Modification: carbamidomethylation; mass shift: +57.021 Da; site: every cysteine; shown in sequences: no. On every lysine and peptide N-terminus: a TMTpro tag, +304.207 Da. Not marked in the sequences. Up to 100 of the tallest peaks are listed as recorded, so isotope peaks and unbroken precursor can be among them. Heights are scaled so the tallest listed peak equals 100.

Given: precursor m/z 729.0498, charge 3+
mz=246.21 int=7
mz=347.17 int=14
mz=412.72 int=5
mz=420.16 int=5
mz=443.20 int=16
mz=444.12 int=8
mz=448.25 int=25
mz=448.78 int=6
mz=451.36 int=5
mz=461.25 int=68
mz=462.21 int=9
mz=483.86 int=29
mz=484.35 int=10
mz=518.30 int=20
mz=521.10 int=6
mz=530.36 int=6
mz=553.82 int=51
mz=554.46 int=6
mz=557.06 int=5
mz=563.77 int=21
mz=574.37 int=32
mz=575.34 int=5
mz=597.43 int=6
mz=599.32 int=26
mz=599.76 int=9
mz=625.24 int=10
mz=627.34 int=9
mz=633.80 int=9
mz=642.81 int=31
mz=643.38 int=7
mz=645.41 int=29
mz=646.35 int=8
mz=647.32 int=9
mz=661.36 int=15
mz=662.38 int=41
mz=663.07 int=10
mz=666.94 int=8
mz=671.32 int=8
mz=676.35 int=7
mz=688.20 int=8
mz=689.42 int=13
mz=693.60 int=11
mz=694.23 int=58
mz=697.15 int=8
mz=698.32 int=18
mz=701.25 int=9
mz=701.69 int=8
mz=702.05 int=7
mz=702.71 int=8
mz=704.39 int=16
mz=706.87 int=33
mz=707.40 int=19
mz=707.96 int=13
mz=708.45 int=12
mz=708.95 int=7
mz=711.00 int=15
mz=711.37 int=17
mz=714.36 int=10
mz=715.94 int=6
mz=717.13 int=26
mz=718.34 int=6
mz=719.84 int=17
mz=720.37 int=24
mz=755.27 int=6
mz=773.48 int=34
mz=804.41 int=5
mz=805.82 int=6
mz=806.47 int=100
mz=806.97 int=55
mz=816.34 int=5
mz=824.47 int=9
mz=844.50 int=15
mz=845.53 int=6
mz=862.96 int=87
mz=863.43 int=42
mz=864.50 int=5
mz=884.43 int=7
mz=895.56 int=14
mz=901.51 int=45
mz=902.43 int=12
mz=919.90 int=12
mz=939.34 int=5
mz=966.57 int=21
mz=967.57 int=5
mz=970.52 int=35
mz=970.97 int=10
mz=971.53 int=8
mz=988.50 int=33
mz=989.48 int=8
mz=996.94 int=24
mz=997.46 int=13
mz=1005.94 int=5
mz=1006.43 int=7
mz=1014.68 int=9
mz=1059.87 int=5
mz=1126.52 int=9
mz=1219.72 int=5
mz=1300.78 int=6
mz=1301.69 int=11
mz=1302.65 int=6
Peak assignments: 246.21: y2, 347.17: y3, 451.36: y9 2+, 461.25: y4, 462.21: y4 13C, 530.36: y11 2+, 574.37: y5, 575.34: y5 13C, 599.32: b9 2+, 627.34: y6-H2O, 633.80: b10-H2O 2+, 642.81: b10 2+, 645.41: y6, 646.35: y6 13C, 661.36: b4, 662.38: b11-H2O 2+, 671.32: b11 2+, 706.87: b12 2+, 773.48: y7, 806.47: b14 2+ or b5-H2O, 824.47: b5, 844.50: y8, 845.53: y8 13C, 862.96: b15 2+, 884.43: y9-NH3, 895.56: b6, 901.51: y9, 902.43: y9 13C, 919.90: b16 2+, 966.57: b7, 967.57: b7 13C, 970.52: b17 2+, 988.50: y10, 989.48: y10 13C, 1005.94: b18 2+, 1126.52: b8, 1219.72: y12
Sequences that fit: {"VASVYAACASGAQAINTAR": 0.99}
Chemical formula: C86[13C]7H154N26[15N]2O30S; Monoisotopic mass: 2184.1282 Da; Share of listed intensity explained: 49%; Bonds covered: 15 of 18; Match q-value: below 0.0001; Source protein: Putative nonspecific lipid-transfer protein (KY5_1127, A0A291Q3T1); Location: 77-95; Organism: Streptomyces formicae; Measured neutral mass: 2184.128 Da; Order taken from the database: V1-V4

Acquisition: The material is from Streptomyces formicae. Recorded for this sample: material: whole-cell biomass; medium: SFM agar; time: 5 days growth. The protease used was trypsin. For these measurements the instrument was Orbitrap Eclipse and fragmentation was done by CID. The fragment scans are low resolution (about ±0.5 m/z).